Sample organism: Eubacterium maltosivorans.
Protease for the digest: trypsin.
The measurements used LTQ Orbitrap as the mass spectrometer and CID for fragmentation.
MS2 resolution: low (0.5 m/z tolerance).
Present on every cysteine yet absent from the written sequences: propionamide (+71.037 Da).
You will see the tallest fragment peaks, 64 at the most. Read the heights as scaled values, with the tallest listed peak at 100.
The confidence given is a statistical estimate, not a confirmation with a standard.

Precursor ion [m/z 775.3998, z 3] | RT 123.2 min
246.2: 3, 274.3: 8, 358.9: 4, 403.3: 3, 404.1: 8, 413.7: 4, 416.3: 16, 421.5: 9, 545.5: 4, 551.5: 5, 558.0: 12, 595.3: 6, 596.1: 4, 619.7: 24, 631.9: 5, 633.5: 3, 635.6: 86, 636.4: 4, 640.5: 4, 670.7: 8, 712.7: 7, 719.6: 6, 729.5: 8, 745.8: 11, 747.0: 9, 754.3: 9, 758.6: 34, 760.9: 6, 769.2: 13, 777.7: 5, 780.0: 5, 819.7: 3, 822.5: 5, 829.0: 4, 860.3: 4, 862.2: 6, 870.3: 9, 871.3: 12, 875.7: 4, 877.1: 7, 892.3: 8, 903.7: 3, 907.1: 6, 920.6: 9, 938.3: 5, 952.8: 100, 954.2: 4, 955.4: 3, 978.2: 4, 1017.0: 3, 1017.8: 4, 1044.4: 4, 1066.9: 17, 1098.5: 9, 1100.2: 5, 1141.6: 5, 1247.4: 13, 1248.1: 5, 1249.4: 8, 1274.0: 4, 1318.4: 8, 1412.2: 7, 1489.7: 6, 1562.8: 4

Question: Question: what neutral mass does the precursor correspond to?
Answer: In daltons, 2323.178, from (m/z − 1.00728) × 3.

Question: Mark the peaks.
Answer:
mz,ion
952.8,y(18) 2+
635.6,y(18) 3+
1066.9,b(20)-H2O 2+
416.3,y(4)
745.8,y(7)
421.5,b(3)
274.3,b(2)-H2O
875.7,y(16) 2+
1274.0,y(12)
545.5,y(5)
633.5,b(11) 2+
246.2,y(2)

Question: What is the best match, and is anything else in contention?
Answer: QYEPGITVYDVAKDISEGLAR (0.99)

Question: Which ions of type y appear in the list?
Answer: y2, y4, y5, y7, y12, y16 and y18.

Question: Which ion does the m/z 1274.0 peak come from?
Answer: For m/z 1274.0, the assignment is y(12): the last 12 residues (DVAKDISEGLAR), charge 1+.